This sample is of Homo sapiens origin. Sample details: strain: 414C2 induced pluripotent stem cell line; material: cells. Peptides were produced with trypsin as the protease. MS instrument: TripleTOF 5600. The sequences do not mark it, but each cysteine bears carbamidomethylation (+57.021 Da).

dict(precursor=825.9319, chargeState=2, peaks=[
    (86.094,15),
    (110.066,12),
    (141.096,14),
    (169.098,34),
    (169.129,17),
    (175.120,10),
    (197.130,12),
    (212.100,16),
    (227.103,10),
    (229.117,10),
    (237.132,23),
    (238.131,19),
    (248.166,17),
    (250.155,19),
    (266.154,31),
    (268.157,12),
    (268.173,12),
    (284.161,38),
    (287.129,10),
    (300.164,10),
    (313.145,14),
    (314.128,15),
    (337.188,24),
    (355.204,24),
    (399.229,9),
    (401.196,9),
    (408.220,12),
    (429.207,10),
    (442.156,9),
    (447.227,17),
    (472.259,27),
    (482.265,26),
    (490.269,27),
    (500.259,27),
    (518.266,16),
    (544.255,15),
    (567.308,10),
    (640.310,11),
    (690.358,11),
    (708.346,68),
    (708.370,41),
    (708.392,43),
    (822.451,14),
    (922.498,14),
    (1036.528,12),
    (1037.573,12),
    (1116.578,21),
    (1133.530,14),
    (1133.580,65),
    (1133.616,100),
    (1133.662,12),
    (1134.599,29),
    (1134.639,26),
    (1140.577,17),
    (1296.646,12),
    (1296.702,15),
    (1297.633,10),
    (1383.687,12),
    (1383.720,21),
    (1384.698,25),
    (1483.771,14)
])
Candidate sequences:
1) APVSYPNTLPESFTK (0.99)
Modified residues: none
Bond coverage: 9 of 14
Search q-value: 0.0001
Protein: Negative elongation factor B (NELFB, Q8WX92)
Organism: Homo sapiens
Peak annotations: 86.094 is immonium L/I, 169.098 is b2, 248.166 is y2, 250.155 is b3-18, 266.154 is PVS-18 internal, 284.161 is PVS internal, 337.188 is b4-18, 355.204 is b4, 447.227 is PVSY internal, 482.265 is y4, 490.269 is a5, 500.259 is b5-18, 518.266 is b5, 567.308 is y10^2+, 640.310 is y11-17^2+, 690.358 is y6-18, 708.346 is y6, 922.498 is y8, 1036.528 is y9, 1116.578 is y10-17, 1133.580 is y10, 1296.646 is y11, 1383.687 is y12